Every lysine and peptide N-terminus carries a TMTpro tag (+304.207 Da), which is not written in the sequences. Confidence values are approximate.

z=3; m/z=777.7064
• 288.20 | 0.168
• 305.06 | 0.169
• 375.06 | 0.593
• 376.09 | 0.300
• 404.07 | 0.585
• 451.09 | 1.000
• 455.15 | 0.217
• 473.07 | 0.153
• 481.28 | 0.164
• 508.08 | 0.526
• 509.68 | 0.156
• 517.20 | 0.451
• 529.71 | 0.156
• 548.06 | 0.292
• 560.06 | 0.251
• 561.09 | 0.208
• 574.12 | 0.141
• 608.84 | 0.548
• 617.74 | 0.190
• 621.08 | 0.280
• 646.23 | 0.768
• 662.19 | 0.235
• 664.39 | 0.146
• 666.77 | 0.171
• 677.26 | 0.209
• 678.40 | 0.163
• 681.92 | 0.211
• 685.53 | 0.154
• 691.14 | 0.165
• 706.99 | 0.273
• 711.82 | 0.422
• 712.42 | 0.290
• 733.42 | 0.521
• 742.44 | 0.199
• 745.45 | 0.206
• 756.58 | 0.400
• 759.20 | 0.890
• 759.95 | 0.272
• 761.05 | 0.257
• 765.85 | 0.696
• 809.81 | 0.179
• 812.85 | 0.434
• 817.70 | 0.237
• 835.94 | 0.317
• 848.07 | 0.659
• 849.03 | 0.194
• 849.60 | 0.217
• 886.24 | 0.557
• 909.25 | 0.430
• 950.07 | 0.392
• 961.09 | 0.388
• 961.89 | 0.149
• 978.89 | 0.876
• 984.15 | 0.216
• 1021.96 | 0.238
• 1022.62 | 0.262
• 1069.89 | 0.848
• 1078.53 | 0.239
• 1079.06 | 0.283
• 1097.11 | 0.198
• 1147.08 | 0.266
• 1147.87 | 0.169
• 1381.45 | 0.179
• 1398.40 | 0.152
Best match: DELGELGESFNEM[Oxidation]GQSLR, 0.99
Formula: C91[13C]7H156N24[15N]2O37S
Theoretical neutral mass: 2330.1021 Da
Intensity explained: 37%
Bond coverage: 11 of 17
Neutral mass: 2330.097 Da
Identified fragments:
• 288.20 | 0.168 [unassigned]
• 305.06 | 0.169 [unassigned]
• 375.06 | 0.593 [y3]
• 376.09 | 0.300 [unassigned]
• 404.07 | 0.585 [unassigned]
• 451.09 | 1.000 [unassigned]
• 455.15 | 0.217 [unassigned]
• 473.07 | 0.153 [unassigned]
• 481.28 | 0.164 [unassigned]
• 508.08 | 0.526 [unassigned]
• 509.68 | 0.156 [unassigned]
• 517.20 | 0.451 [unassigned]
• 529.71 | 0.156 [unassigned]
• 548.06 | 0.292 [unassigned]
• 560.06 | 0.251 [y5]
• 561.09 | 0.208 [unassigned]
• 574.12 | 0.141 [unassigned]
• 608.84 | 0.548 [unassigned]
• 617.74 | 0.190 [b9++]
• 621.08 | 0.280 [unassigned]
• 646.23 | 0.768 [unassigned]
• 662.19 | 0.235 [b3]
• 664.39 | 0.146 [unassigned]
• 666.77 | 0.171 [unassigned]
• 677.26 | 0.209 [unassigned]
• 678.40 | 0.163 [unassigned]
• 681.92 | 0.211 [unassigned]
• 685.53 | 0.154 [y12++]
• 691.14 | 0.165 [b10++ or a4]
• 706.99 | 0.273 [y6]
• 711.82 | 0.422 [unassigned]
• 712.42 | 0.290 [unassigned]
• 733.42 | 0.521 [unassigned]
• 742.44 | 0.199 [y13++]
• 745.45 | 0.206 [unassigned]
• 756.58 | 0.400 [unassigned]
• 759.20 | 0.890 [unassigned]
• 759.95 | 0.272 [unassigned]
• 761.05 | 0.257 [unassigned]
• 765.85 | 0.696 [unassigned]
• 809.81 | 0.179 [unassigned]
• 812.85 | 0.434 [b12++]
• 817.70 | 0.237 [unassigned]
• 835.94 | 0.317 [y7]
• 848.07 | 0.659 [b5]
• 849.03 | 0.194 [b5 M+1]
• 849.60 | 0.217 [unassigned]
• 886.24 | 0.557 [b13++]
• 909.25 | 0.430 [unassigned]
• 950.07 | 0.392 [y8]
• 961.09 | 0.388 [b6]
• 961.89 | 0.149 [b6 M+1]
• 978.89 | 0.876 [b15++]
• 984.15 | 0.216 [unassigned]
• 1021.96 | 0.238 [unassigned]
• 1022.62 | 0.262 [b16++]
• 1069.89 | 0.848 [b17-H2O++]
• 1078.53 | 0.239 [unassigned]
• 1079.06 | 0.283 [unassigned]
• 1097.11 | 0.198 [y9]
• 1147.08 | 0.266 [b8]
• 1147.87 | 0.169 [unassigned]
• 1381.45 | 0.179 [b10]
• 1398.40 | 0.152 [unassigned]

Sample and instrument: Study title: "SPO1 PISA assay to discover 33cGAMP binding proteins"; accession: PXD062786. The biological source of the sample is Bacillus phage SPO1. Conditions of this sample: material: phage-infected cell lysate; extract: soluble protein after heat treatment (PISA); multiplexed conditions: buffer control, 3′3′-cGAMP 200 µM, 3′3′-cGG 200 µM; heat gradient 48–58 °C. Proteins were cut into peptides with trypsin. Fragmentation: CID; instrument: Orbitrap Eclipse. MS2 resolution: low (0.5 m/z tolerance).